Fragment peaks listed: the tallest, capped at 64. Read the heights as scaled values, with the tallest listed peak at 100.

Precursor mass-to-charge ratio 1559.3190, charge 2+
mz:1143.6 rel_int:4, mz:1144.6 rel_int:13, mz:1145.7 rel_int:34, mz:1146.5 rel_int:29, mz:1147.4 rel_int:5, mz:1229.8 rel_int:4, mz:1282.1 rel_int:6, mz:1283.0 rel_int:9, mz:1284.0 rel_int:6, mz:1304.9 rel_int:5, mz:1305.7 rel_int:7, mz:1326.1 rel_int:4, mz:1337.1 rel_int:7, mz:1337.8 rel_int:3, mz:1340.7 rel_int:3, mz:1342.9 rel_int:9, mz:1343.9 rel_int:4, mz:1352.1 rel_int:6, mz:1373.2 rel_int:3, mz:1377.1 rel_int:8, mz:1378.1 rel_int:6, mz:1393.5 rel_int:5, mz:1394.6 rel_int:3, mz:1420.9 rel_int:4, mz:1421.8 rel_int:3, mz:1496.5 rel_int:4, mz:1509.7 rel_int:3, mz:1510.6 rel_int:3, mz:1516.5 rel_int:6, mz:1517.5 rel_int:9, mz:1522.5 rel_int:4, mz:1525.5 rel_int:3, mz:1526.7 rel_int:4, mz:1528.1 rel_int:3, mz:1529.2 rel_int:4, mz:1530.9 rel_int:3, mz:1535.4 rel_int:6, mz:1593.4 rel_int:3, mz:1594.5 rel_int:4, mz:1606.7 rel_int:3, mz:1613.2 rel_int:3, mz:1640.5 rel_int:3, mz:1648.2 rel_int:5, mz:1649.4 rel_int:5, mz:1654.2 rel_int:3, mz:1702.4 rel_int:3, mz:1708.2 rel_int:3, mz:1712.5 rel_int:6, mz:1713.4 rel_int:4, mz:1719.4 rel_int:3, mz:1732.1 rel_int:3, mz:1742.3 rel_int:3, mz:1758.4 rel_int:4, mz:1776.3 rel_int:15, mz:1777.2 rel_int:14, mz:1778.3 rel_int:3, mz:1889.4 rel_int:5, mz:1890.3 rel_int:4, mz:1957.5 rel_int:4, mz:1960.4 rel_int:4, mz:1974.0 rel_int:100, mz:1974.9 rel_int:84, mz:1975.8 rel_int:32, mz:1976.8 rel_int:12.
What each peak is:
- y11, 1145.7
- y14, 1377.1
- y17, 1648.2
- y18, 1719.4
- y19, 1776.3
- y20, 1889.4
- y21, 1960.4
- b12, 1229.8
- b13, 1342.9
- b16, 1528.1
- b18, 1742.3
- b13-17, 1326.1
- y11 isotope, 1146.5
- b13 isotope, 1343.9
- y14 isotope, 1378.1
- b16 isotope, 1529.2
- y17 isotope, 1649.4
- y19 isotope, 1777.2
- y20 isotope, 1890.3
Best match: LFNAPVGDSEQAIGAGTIGSSEAIM[Oxidation]LAGLALK (90%)
Modified residues: oxidation on M25 | Molecular formula: C136H225N35O46S | Mass error: +5.5 ppm | Bonds covered: 8 of 31 | Observed mass: 3116.623 Da

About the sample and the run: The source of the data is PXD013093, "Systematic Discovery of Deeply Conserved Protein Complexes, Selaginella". The sample was sourced from Selaginella moellendorffii. Sample details: run type: fraction series; material: green tissue; extract: native protein extract, size exclusion chromatography; fraction: SEC fraction 23. The proteins had been digested by trypsin. Run on Orbitrap Fusion Lumos. Expect fragment mass errors of up to 0.5 m/z.